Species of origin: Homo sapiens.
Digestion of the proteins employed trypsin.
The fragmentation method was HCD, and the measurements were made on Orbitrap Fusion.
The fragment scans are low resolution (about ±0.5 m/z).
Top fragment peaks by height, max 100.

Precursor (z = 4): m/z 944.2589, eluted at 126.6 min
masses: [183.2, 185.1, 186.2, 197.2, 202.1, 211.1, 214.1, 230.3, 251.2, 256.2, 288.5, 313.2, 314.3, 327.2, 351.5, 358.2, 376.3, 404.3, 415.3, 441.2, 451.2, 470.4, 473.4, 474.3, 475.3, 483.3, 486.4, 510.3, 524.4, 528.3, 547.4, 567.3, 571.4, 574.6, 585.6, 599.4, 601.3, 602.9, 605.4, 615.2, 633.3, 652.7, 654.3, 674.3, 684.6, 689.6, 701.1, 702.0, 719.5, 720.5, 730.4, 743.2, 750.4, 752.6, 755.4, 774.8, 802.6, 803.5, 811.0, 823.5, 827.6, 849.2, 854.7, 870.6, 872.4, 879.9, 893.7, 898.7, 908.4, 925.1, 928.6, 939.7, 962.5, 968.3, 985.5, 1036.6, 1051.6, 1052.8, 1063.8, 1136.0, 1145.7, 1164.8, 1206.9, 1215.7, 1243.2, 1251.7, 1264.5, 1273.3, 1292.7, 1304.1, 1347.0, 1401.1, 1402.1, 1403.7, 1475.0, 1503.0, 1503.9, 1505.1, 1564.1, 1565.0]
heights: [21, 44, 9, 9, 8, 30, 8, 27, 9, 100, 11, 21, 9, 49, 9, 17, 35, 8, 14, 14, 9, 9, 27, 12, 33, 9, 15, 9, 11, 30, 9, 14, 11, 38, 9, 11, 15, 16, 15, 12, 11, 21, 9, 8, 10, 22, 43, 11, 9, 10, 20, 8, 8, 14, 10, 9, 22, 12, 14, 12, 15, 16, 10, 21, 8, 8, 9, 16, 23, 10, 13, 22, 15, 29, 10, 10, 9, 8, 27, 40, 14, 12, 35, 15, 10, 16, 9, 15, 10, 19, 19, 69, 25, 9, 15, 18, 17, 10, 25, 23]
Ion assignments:
185.1  b2
256.2  b3
327.2  b4
376.3  y1
441.2  b5
470.4  y6^2+
475.3  y2
510.3  b6-H2O
528.3  b6
574.6  y3
652.7  y10^2+
654.3  b8-H2O
689.6  y4
701.1  y11^2+
802.6  y5
803.5  y5 M+1
872.4  b10
939.7  y6
1052.8  y7
1136.0  y17^2+
1206.9  y9
1273.3  y19^2+
1347.0  y20^2+
1401.1  y11
1402.1  y11 M+1
1403.7  y21^2+
First choice: (ac)-AAAANSGSSLPLFDC(cam)PTWAGK(tmt)PPPGLHLDVVK(tmt)
Posterior probability: 99%
Modified residues: acetylation on the N-terminus, carbamidomethylation on C15, a TMT 6/10/11-plex tag on K21 and a TMT 6/10/11-plex tag on K32 | Chemical formula: C166[13C]8H271N41[15N]2O48S | Mass error: +1.3 ppm | Matched intensity: 42% | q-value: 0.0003 | Source protein: Nuclear inhibitor of protein phosphatase 1 (PPP1R8, Q12972) | Protein positions: 2-33 | Species: Homo sapiens | Precursor neutral mass: 3773.006 Da | Stretches of unproven order: A1-A2, G7-L10, D14-C15, P16-K21, P24-G25